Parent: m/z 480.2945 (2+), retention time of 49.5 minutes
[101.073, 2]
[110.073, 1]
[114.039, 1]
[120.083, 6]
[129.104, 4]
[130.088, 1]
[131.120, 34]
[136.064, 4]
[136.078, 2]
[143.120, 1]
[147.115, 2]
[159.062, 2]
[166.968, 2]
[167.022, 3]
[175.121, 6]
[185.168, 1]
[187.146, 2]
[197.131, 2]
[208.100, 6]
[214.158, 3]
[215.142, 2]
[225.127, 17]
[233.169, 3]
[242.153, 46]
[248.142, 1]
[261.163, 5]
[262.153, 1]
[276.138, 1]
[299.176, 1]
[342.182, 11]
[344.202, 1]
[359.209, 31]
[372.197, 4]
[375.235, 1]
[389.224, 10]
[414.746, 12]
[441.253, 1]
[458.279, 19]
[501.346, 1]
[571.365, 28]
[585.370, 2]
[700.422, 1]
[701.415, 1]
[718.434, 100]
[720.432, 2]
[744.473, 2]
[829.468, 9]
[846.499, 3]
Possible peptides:
1. LQFLVPSR, very high
Modifications: none
Elemental formula: C45H74N12O11
Error: +15.0 ppm
Explained intensity: 80%
Bonds covered: 7 of 7
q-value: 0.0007
Source protein: Large ribosomal subunit assembly factor BipA (typA, A0A1D2L7H3)
Position in protein: 443-450
Taxon: Brochothrix thermosphacta
Observed mass: 958.574 Da
Order taken from the database: none
Assignments: 175.121 -> y(1) | 262.153 -> y(2) | 359.209 -> y(3) | 458.279 -> y(4) | 571.365 -> y(5) | 718.434 -> y(6) | 846.499 -> y(7) | 242.153 -> b(2) | 389.224 -> b(3) | 342.182 -> y(3)-NH3 | 441.253 -> y(4)-NH3 | 700.422 -> y(6)-H2O | 829.468 -> y(7)-NH3 | 414.746 -> y(7)-H2O 2+ | 225.127 -> b(2)-NH3 | 372.197 -> b(3)-NH3 | 214.158 -> a(2) | 197.131 -> int(VP) | 233.169 -> int(FL-CO) | 248.142 -> int(QF-CO) | 261.163 -> int(FL) | 276.138 -> int(QF) | 101.073 -> Q immonium | 120.083 -> F immonium

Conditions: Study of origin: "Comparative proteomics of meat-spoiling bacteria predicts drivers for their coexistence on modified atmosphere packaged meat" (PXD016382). The peptides come from proteins digested with trypsin. These are HCD spectra acquired on Q Exactive HF-X.